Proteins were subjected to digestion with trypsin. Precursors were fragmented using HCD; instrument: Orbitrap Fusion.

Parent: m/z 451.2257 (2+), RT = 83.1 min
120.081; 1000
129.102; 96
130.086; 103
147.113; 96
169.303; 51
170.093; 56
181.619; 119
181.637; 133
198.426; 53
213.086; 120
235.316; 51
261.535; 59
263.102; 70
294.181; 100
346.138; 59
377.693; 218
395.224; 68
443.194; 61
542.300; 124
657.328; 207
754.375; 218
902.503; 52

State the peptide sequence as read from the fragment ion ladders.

Taking the precursor at m/z 451.2257 with its charge of 2+, we get a neutral mass of 900.437 Da.

y ions, from the C-terminus, starting at water plus a proton (19.018):
y1 147.113: +128.095 = K
y2 294.181: +147.068 = F
y3 395.224: +101.043 = T
y4 542.300: +147.076 = F
y5 657.328: +115.028 = D
y6 754.375: +97.047 = P
Subtract the last y ion from the whole peptide (MH+): 147.07 = F

Peptide match FPDFTFK; calc. mass 900.438 Da.

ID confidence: 0.99
Peak labels: 147.113 -> y1, 294.181 -> y2, 395.224 -> y3, 542.300 -> y4, 657.328 -> y5, 754.375 -> y6, 377.693 -> y6^2, 129.102 -> y1-18, 130.086 -> y1-17, 213.086 -> internal PD, 263.102 -> internal DF, 120.081 -> imm(F)